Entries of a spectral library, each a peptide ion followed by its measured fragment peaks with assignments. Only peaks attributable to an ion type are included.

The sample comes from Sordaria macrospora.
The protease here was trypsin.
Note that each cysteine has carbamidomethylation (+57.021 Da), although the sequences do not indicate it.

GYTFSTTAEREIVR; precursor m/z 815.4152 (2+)
112.086	4	R-NH3 immonium
120.081	11	F immonium
136.075	11	Y immonium
175.119	100	y1
193.097	30	a2
221.092	34	b2
221.128	11	int TF-CO
249.123	7	int TF
257.161	11	y2-NH3
274.188	3	y2
304.127	26	b3-H2O
322.139	44	b3
336.156	4	int TFS
387.271	32	y3
451.197	7	b4-H2O
516.315	17	y4
537.797	3	y9++
654.849	8	y11++
655.383	8	y5-NH3
672.415	27	y5
705.372	7	y12++
784.420	24	y6-NH3
786.897	4	y13++
806.408	90	p-H2O++
855.466	23	y7-NH3
956.516	33	y8-NH3
1057.558	46	y9-NH3
1114.521	6	b10
1144.597	74	y10-NH3
1161.625	12	y10
1215.561	8	a11
1243.559	30	b11
1291.666	35	y11-NH3
1392.700	11	y12-NH3
1427.715	40	a13
1455.700	84	b13
Conf.: 0.99

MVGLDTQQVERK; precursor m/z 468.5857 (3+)
102.055	4	E immonium
104.053	38	M immonium
129.102	32	y1-H2O
130.086	7	y1-NH3
143.118	30	int GL-CO
147.113	12	y1
171.113	19	int GL
189.087	6	int DT-CO
203.121	100	a2
217.082	8	int DT
270.181	12	int VGL
286.140	10	int GLD
303.213	17	y2
387.186	5	int GLDT
432.258	12	y3
493.254	4	y8-H2O++
502.261	16	y8++
531.329	19	y4
587.314	60	y10++
617.298	4	b6
636.847	18	y11++
642.356	5	y5-NH3
659.383	33	y5
770.420	13	y6-NH3
787.444	22	y6
888.487	42	y7
986.475	6	y8-NH3
1003.515	27	y8
1116.595	11	y9
1155.603	14	y10-H2O
Conf.: 0.90

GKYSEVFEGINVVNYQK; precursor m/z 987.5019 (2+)
136.074	15	Y immonium
147.113	9	y1
186.123	42	b2
214.119	9	int NV
251.102	7	int YS
257.161	9	y2-H2O
258.144	20	y2-NH3
275.171	17	y2
331.176	30	b3-H2O
349.187	32	b3
362.134	11	int YSE-H2O
380.145	15	int YSE
436.216	13	b4
438.233	30	y3
479.212	17	int YSEV
535.249	15	y4-NH3
547.249	13	b5-H2O
552.278	77	y4
565.260	23	b5
636.332	19	a6
646.320	14	b6-H2O
651.345	50	y5
664.330	46	b6
750.416	18	y6
783.398	7	a7
811.401	21	b7
847.433	8	y7-NH3
864.455	43	y7
940.442	26	b8
977.538	13	y8
1017.529	11	y9-NH3
1034.560	77	y9
1110.541	11	b10
1146.587	9	y10-NH3
1163.600	51	y10
1310.672	100	y11
1323.664	9	b12
1409.743	26	y12
1410.746	30	y12 13C
1422.725	8	b13
1608.781	9	y14-NH3
1625.800	8	y14
Conf.: 0.99

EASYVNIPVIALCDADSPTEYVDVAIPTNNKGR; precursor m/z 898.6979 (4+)
270.108	2	b3-H2O
274.123	2	int LC
276.065	4	int CD
310.212	6	int IPV
328.150	2	int PTE
347.101	3	int CDA
381.249	8	int PVIA
389.147	2	int LCD
433.171	6	b4-H2O
462.129	3	int CDAD
491.211	2	int PTEY
494.333	4	int PVIAL
532.237	7	b5-H2O
550.250	3	b5
590.280	2	int PTEYV
646.280	3	b6-H2O
647.271	3	b6-NH3
664.292	5	b6
705.310	5	int PTEYVD
759.365	13	b7-H2O
760.358	10	b7-NH3
769.393	9	y7-NH3
777.377	20	b7
786.421	100	y7
970.543	26	y9
973.497	14	b9
1069.609	16	y10
1086.588	9	b10
1153.027	4	y21-NH3++
1157.623	11	b11
1184.638	23	y11
1218.088	3	y22++
1283.700	11	y12
1446.770	11	y13
1575.798	2	y14
1773.925	27	y16
1860.935	26	y17
1975.973	19	y18
2047.001	17	y19
2162.032	24	y20
2322.056	26	y21
2619.264	4	y24
2815.379	4	y26
Conf.: 0.99

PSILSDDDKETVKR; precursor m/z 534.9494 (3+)
157.097	33	a2
167.082	19	b2-H2O
173.128	26	int SI-CO
175.119	31	y1
185.092	47	b2
199.180	9	int IL-CO
201.123	23	int SI
203.066	2	int SD
227.176	5	int IL
244.129	4	int DK
252.170	1	y4++
280.166	21	b3-H2O
298.175	22	b3
303.212	8	y2
314.208	5	int SIL
318.093	2	int SDD
372.226	1	y6-NH3++
380.738	6	y6++
383.267	2	a4
401.242	1	int SILS
402.281	6	y3
411.261	4	b4
431.177	2	int LSDD
433.120	5	int SDDD
438.250	9	y7++
495.762	10	y8++
503.330	34	y4
553.277	6	y9++
587.784	4	y10-H2O++
614.360	3	y5-H2O
632.372	47	y5
644.331	4	y11-H2O++
700.864	2	y12-H2O++
728.342	5	b7
744.389	4	y13-H2O++
753.393	42	y13++
760.464	16	y6
843.366	4	b8
875.493	16	y7
990.521	13	y8
1105.543	16	y9
1192.580	100	y10
1287.654	2	y11-H2O
1305.663	88	y11
1418.743	31	y12
Conf.: 0.99

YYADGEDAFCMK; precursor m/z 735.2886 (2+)
104.053	2	M immonium
120.081	2	F immonium
129.102	3	y1-H2O
130.086	2	y1-NH3
136.076	100	Y immonium
147.113	4	y1
187.071	2	int AD
207.113	5	int YA-CO
235.107	3	int YA
278.153	5	y2
292.076	1	int CM
299.138	97	a2
302.097	2	int DGE
308.107	1	int FC
327.133	29	b2
334.139	1	int DAF
350.135	4	int YAD
373.137	2	int ADGE
379.145	2	int AFC
398.172	5	b3
420.175	1	y3-H2O
421.156	1	y3-NH3
438.182	21	y3
494.170	2	int DAFC
513.194	1	b4
585.251	15	y4
656.286	15	y5
771.314	15	y6
900.360	4	y7
957.381	28	y8
1054.405	2	y9-H2O
1072.407	27	y9
1125.432	4	y10-H2O
1143.443	62	y10
1306.500	7	y11
Conf.: 0.99